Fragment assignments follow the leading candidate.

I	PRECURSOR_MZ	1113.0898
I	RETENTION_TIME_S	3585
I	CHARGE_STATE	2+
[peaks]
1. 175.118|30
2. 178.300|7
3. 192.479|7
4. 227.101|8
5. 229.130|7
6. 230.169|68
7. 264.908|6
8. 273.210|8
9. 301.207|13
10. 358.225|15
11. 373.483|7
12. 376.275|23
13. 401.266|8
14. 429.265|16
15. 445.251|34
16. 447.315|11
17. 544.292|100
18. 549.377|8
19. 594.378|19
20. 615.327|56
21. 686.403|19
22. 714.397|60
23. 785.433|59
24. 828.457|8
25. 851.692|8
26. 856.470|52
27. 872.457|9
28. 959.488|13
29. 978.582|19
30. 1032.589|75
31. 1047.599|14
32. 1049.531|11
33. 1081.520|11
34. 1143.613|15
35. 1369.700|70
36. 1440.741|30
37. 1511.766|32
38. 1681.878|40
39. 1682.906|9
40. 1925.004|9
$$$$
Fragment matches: 175.118 = y1+ +R, 445.251 = y5+, 872.457 = y10+, 959.488 = y11+ +S, 1143.613 = y13+ +LA, 1369.700 = y15+ +PE, 1440.741 = y16+ +A, 1511.766 = y17+ +A, 1681.878 = y19+ +AV, 301.207 = b1+ +(+229.16)-A, 358.225 = b2+ +G, 429.265 = b3+ +A, 544.292 = b4+ +D, 615.327 = b5+ +A, 714.397 = b6+ +V, 785.433 = b7+ +A, 856.470 = b8+ +A, 229.130 = y2-NH3+, 273.210 = a1+, 401.266 = a3+, 686.403 = a6+, 227.101 = internal PE, 230.169 = intact tag
Call: (+229.16)-AGADAVAAPELASGAGIEAGAAR
Estimated confidence: 99%
Close rivals: none
PTMs: a TMT 6/10/11-plex tag on the N-terminus
Chemical formula: C91[13C]4H158N27[15N]O33
Theoretical neutral mass: 2224.1651 Da
Intensity explained: 75%
Bond coverage: 13 of 22
Source protein: Heparin binding growth factor (Hdgf, A0AA74KSY4)
Protein's organism: Mus musculus
Measured neutral mass: 2224.165 Da
Residues the ladder does not order: P9-E10, L11-A12, G14-E18, A19-A22

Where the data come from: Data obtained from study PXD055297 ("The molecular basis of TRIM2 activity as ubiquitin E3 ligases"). Organisms in this study: Homo sapiens and Mus musculus. Experimental condition: method: TMT isobaric labelling, high pH reversed-phase fractionation, nanoLC-MS/MS DDA; fraction: fraction 7. The proteins were cleaved with trypsin. Method used for fragmentation: HCD.